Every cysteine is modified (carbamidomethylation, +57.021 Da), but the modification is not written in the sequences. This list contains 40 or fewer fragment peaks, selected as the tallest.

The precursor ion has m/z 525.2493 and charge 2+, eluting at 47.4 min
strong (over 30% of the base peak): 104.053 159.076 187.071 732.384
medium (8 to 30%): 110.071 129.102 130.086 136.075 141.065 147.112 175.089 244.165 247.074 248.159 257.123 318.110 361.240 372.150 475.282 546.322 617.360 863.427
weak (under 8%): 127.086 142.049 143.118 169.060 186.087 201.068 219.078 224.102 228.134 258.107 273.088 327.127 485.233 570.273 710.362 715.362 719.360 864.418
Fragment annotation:
147.112  y1
248.159  y2
361.240  y3
475.282  y4
546.322  y5
617.360  y6
732.384  y7
863.427  y8
187.071  b2
318.110  b3
129.102  y1-H2O
130.086  y1-NH3
715.362  y7-NH3
169.060  b2-H2O
159.076  a2
186.087  internal AN
219.078  internal MD-CO
228.134  internal NL
247.074  internal MD
257.123  internal AAN
258.107  internal DAA
372.150  internal DAAN
104.053  M immonium
First choice: DAMDAANLTK, 99%
Elemental formula: C42H72N12O17S; Share of listed intensity explained: 78%; Precursor neutral mass: 1048.484 Da; Residues whose order the peaks leave open: D1-A2

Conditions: Protease used: trypsin. Tandem mass spectra were obtained on Q Exactive by means of HCD fragmentation.